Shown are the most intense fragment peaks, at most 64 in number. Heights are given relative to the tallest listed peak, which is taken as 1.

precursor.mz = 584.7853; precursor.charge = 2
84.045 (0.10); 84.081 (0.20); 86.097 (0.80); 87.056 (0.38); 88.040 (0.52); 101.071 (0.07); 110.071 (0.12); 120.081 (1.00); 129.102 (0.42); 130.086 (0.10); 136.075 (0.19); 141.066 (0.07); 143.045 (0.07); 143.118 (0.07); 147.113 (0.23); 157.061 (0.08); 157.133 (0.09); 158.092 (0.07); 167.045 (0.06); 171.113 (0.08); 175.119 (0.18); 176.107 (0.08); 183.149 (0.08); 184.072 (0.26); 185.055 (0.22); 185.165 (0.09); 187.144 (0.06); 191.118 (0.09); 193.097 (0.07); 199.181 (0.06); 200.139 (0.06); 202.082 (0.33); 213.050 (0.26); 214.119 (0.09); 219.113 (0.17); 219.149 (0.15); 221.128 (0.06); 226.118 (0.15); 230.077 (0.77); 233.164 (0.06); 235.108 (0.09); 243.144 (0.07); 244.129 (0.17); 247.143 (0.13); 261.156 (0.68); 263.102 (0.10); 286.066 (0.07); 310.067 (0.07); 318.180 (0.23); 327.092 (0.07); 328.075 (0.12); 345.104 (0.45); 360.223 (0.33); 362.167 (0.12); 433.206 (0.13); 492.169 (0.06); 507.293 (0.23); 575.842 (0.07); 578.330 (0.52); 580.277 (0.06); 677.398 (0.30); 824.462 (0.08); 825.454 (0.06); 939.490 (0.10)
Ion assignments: F immonium 120.081, b2 230.077, y2 261.156, D immonium 88.040, y5 578.330, b3 345.104, y1-H2O 129.102, a1 87.056, y3 360.223, a2 202.082, y6 677.398, b2-NH3 213.050, y4 507.293, y1 147.113, int FVA 318.180, K-NH3 immonium 84.081, int AF 219.113, y2-NH3 244.129, int FV-CO 219.149, int DFVA 433.206, int FV 247.143, b3-NH3 328.075, y1-NH3 130.086, int DF 263.102, y8 939.490, int DF-CO 235.108, int VN 214.119, int AF-CO 191.118, y7 824.462, int VA 171.113, int VA-CO 143.118, b3-H2O 327.092, y2-H2O 243.144, b4 492.169
Rank 1: NDDFVAFVNK
Assignment confidence: firm, 99%
Modified residues: none | Chemical formula: C53H77N13O17 | Explained intensity: 71% | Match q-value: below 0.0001 | Measured neutral mass: 1167.556 Da | Residues the ladder does not order: N1-D2

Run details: Peptides were produced with trypsin as the protease. MS instrument: Q Exactive.